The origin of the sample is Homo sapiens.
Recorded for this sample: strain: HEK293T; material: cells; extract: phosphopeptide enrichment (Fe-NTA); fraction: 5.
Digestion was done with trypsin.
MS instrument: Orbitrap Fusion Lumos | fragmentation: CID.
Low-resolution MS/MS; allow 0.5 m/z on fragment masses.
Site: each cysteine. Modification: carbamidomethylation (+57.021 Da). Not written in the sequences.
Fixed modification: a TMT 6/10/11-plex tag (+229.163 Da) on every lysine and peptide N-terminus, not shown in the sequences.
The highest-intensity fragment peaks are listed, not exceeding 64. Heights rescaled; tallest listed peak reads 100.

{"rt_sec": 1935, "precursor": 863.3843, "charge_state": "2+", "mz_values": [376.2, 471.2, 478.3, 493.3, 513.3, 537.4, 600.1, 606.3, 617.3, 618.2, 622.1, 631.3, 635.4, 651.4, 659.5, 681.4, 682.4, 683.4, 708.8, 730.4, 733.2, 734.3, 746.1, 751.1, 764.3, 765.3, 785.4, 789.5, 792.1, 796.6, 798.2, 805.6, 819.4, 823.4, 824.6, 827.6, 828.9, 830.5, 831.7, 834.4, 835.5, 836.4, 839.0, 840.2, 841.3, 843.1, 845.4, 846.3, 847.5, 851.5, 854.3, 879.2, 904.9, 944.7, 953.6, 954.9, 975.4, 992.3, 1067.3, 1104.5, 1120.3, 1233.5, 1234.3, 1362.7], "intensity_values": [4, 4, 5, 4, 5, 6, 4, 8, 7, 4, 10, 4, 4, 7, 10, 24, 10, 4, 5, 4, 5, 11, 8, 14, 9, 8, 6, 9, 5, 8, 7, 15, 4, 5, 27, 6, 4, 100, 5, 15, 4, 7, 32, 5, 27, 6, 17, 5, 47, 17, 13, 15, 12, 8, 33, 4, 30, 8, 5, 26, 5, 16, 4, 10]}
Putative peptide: TFQQIQEEEDDD
Assignment confidence: firm, 99%
Chemical formula: C69[13C]4H109N16[15N]O31; Calculated monoisotopic mass: 1724.7580 Da; Share of listed intensity explained: 44%; Backbone bonds with an ion: 8 of 11; Peptide ends: one end was not made by the enzyme
Peak annotations: 493.3: y4+ | 622.1: y5+ | 751.1: y6+ | 879.2: y7+ | 992.3: y8+ | 1120.3: y9+ | 478.3: b2+ | 606.3: b3+ | 734.3: b4+ | 847.5: b5+ | 975.4: b6+ | 1104.5: b7+ | 1233.5: b8+ | 1362.7: b9+ | 733.2: y6-H2O+ | 830.5: b5-NH3+ | 819.4: a5+ | 854.3: precursor-H2O++ | 831.7: b5-NH3+ isotope | 1234.3: b8+ isotope